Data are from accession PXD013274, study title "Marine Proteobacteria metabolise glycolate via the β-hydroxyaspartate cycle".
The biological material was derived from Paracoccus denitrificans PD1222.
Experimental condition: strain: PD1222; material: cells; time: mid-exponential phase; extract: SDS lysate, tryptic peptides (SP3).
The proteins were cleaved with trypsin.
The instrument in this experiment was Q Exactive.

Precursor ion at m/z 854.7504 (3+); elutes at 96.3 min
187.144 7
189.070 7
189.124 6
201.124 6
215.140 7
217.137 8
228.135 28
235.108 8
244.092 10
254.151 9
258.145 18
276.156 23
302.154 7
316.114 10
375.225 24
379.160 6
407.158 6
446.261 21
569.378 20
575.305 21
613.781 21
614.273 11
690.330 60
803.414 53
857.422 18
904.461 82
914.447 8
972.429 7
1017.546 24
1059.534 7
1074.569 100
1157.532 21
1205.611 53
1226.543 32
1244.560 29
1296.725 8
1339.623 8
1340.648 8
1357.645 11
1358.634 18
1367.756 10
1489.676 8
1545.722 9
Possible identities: {"AGDYITHVNGESLMGLTLDEAVEK": "99%"}
PTMs: none
Elemental formula: C110H176N28O40S
Calculated mass: 2561.2319 Da
Precursor error: -1.0 ppm
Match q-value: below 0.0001
From protein: Carboxyl-terminal protease (Pden_2508, A1B501)
Measured neutral mass: 2561.229 Da
Order not fixed by the main ion series: A1-D3, I5-V8, N9-E11, E23-K24
Fragment ions: y2 276.156, y3 375.225, y4 446.261, y5 575.305, y6 690.330, y7 803.414, y8 904.461, y9 1017.546, y10 1074.569, y11 1205.611, b3 244.092, b4 407.158, b8 857.422, b11 1157.532, b12 1244.560, b13 1357.645, b15 1545.722, y2-H2O 258.145, b12-H2O 1226.543, b12-H2O^2+ 613.781, b12-NH3^2+ 614.273, b13-H2O 1339.623, a4 379.160, internal-IT-CO 187.144, internal-MG 189.070, internal-SL 201.124, internal-IT 215.140, internal-LMG 302.154, internal-DEA 316.114